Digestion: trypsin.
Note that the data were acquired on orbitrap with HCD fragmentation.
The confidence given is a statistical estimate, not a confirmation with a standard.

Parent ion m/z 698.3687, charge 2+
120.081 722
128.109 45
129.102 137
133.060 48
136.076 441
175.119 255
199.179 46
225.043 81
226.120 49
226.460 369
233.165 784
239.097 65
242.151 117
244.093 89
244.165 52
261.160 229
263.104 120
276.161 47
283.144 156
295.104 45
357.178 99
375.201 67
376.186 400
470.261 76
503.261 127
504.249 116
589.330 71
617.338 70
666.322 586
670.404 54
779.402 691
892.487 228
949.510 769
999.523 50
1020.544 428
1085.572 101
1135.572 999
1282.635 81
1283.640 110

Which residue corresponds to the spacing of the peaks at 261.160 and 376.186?
Gap: 115.026 | Match: aspartate (D) | Residue mass: 115.027

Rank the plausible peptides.
1. LFDAGLIYQAER (confidence 0.99)

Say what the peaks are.
  175.119 y1
  375.201 y3
  503.261 y4
  666.322 y5
  779.402 y6
  892.487 y7
  949.510 y8
  1020.544 y9
  1135.572 y10
  1282.635 y11
  261.160 b2
  376.186 b3
  504.249 b5
  617.338 b6
  233.165 a2
  242.151 internal-AGL
  244.093 internal-DAG
  263.104 internal-FD
  357.178 internal-DAGL
  120.081 immonium F
  136.076 immonium Y
  1283.640 y11 isotope

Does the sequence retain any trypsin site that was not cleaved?
It has none.

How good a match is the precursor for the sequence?
The calculated value is m/z 698.3670, and the resulting error is +2.5 ppm.

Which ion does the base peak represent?
It is y10 at m/z 1135.572: the last 10 residues (DAGLIYQAER), charge 1+.

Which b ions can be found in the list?
b2, b3, b5 and b6.